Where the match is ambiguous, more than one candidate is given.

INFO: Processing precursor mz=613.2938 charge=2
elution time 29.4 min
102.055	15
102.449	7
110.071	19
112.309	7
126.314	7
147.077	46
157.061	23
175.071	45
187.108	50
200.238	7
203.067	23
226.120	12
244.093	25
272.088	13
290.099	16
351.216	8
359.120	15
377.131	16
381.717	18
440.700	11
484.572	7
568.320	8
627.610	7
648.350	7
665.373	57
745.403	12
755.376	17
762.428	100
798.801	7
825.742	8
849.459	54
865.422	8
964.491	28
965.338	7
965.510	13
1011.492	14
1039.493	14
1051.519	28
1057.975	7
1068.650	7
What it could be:
#1 SSSDSPPRPQPA: 0.99
Formula: C50H80N16O20
Error: -0.4 ppm
Matched intensity: 76%
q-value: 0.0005
Order taken from the database: R8-Q10, P11-A12
What each peak is:
147.077: a2
157.061: b2-H2O
175.071: b2
187.108: y2
203.067: int(SD)
226.120: int(PQ)
244.093: b3-H2O
272.088: int(SSD-H2O)
290.099: int(SSD)
351.216: int(PPR)
359.120: b4-H2O
377.131: b4
381.717: y7²⁺
568.320: y5
648.350: y6-NH3
665.373: y6
745.403: y7-NH3
762.428: y7
849.459: y8
964.491: y9
1051.519: y10

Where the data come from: Sample origin: Homo sapiens. Sample conditions: material: peripheral blood mononuclear cells; clinical group: acute myeloid leukemia; extract: HLA-bound peptides (immunoprecipitation). Protease treatment was omitted before the peptides were measured. Which fragmentation method? HCD.